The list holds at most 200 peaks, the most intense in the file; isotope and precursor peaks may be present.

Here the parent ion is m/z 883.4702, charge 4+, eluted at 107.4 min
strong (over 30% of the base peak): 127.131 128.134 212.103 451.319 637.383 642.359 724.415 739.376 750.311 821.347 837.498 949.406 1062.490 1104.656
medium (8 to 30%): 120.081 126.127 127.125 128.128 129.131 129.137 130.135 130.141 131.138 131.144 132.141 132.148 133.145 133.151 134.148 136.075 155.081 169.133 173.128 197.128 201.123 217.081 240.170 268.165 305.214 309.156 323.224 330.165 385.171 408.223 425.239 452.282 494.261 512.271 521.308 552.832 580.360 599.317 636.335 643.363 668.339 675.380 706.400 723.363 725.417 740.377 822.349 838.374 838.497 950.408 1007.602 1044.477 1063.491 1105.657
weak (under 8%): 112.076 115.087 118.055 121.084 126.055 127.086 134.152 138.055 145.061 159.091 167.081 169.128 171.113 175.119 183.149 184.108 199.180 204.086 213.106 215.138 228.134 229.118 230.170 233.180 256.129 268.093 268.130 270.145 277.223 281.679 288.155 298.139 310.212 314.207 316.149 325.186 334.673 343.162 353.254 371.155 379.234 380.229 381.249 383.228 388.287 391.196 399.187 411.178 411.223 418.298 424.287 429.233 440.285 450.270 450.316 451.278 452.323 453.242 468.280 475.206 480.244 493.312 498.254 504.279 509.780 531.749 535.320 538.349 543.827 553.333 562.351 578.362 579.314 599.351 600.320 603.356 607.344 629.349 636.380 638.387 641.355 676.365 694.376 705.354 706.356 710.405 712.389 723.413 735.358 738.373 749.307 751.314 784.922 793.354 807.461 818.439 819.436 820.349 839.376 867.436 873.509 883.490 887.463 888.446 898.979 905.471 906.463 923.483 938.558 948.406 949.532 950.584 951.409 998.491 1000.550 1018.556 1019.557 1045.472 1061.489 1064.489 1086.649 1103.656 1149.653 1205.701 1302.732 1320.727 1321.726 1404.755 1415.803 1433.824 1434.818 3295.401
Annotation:
y1: 451.319
y2: 580.360
y3: 637.383
y4: 724.415
y5: 837.498
y6: 950.584
y7: 1007.602
y8: 1104.656
y8^2: 552.832
y9: 1205.701
y9^2: 603.356
y10: 1320.727
y11: 1433.824
b1: 452.282
b2: 599.317
b3: 750.311
b4: 821.347
b5: 949.406
b6: 1062.490
y2-18: 562.351
y2-18^2: 281.679
y4-18: 706.400
y8-18: 1086.649
y8-18^2: 543.827
y10-18: 1302.732
y11-18: 1415.803
b2-64: 535.320
b6-64: 998.491
b6-18: 1044.477
a1: 424.287
a4: 793.354
int(PG-28): 127.086
int(SG): 145.061
int(PG): 155.081
int(PV-28): 169.133
int(GI): 171.113
int(SI-28): 173.128
int(PN-28): 184.108
int(PV): 197.128
int(SI): 201.123
int(PN): 212.103
int(DT): 217.081
int(LD): 229.118
int(TPG): 256.129
int(PGI): 268.165
int(SIS-18): 270.145
int(SIS): 288.155
int(LDS-18): 298.139
int(PNP): 309.156
int(PVL): 310.212
int(ISI): 314.207
int(LDS): 316.149
int(LPN): 325.186
int(IDT): 330.165
int(DTPG): 371.155
int(PGIL): 381.249
int(PNPV): 408.223
int(PVLD): 425.239
int(LDSI): 429.233
int(QLPN): 453.242
int(PGILS): 468.280
int(PVLDS): 512.271
int(PNPVL): 521.308
int(PNPVLD): 636.335
imm. F: 120.081
cleaved tag: 305.214
reporter ion: 126.127
reporter ion: 127.125
reporter ion: 127.131
reporter ion: 128.128
reporter ion: 128.134
reporter ion: 129.131
reporter ion: 129.137
reporter ion: 130.135
reporter ion: 130.141
reporter ion: 131.138
reporter ion: 131.144
reporter ion: 132.141
reporter ion: 132.148
reporter ion: 133.145
reporter ion: 133.151
reporter ion: 134.148
reporter ion: 134.152
imm. F M+1: 121.084
int(PN) M+1: 213.106
y1 M+1: 452.323
y8^2 M+1: 553.333
b2 M+1: 600.320
y3 M+1: 638.387
y4 M+1: 725.417
b3 M+1: 751.314
b4 M+1: 822.349
y5 M+1: 838.497
b5 M+1: 950.408
b5 M+2: 951.409
b6-18 M+1: 1045.472
b6 M+1: 1063.491
b6 M+2: 1064.489
y8 M+1: 1105.657
y10 M+1: 1321.726
y11 M+1: 1434.818
Match: [TMTpro]-FM[Oxidation]C[Trioxidation]AQLPNPVLDSISIIDTPGILSGEK[TMTpro]
Posterior probability: 90%
Elemental formula: C143[13C]14H258N32[15N]4O50S2 | Matched intensity: 71% | Backbone bonds with an ion: 17 of 26 | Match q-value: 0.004 | Protein's organism: Homo sapiens

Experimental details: This one is from Homo sapiens. The peptides result from digestion with trypsin. Acquired on Orbitrap Exploris 480 with HCD.